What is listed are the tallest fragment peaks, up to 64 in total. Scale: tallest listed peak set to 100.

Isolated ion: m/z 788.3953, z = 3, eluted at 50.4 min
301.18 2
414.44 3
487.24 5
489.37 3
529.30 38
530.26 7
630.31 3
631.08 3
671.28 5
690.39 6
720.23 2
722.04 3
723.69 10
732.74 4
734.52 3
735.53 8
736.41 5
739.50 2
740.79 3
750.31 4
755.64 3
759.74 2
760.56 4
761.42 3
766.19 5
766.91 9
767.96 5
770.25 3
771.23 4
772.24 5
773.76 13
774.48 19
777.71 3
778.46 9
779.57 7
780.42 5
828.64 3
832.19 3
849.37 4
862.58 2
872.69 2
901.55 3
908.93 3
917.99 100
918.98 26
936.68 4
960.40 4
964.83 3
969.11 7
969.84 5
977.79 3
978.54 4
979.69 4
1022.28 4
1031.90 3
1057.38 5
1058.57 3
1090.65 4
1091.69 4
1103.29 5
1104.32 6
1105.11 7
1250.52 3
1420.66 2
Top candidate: [TMT6plex]-ALDPAMREVEEDC[Nethylmaleimide]SSK[TMT6plex] [high]
Modifications: a TMT 6/10/11-plex tag on the N-terminus, N-ethylmaleimide on C13 and a TMT 6/10/11-plex tag on K16
Formula: C93[13C]8H165N23[15N]2O35S2
Theoretical neutral mass: 2362.1550 Da
Precursor error: +3.8 ppm
Cleavages seen: 7 of 15
From protein: Interferon-induced very large GTPase 1 (Gvin1, Q80SU7)
Residues: 2256-2271
Organism: Mus musculus
Order not shown by the fragments: P4-M6, V9-D12, C13-K16
Ions assigned:
b1 301.18
b2 414.44
b3 529.30
b3+i 530.26
y9^2 690.39
y4 778.46
b6 828.64
y13^2 917.99
y8 1250.52

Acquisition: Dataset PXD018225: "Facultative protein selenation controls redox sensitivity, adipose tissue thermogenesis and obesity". Source organism: Mus musculus. Digestion was done with trypsin. Acquired on LTQ Orbitrap Velos with CID. Expect fragment mass errors of up to 0.5 m/z.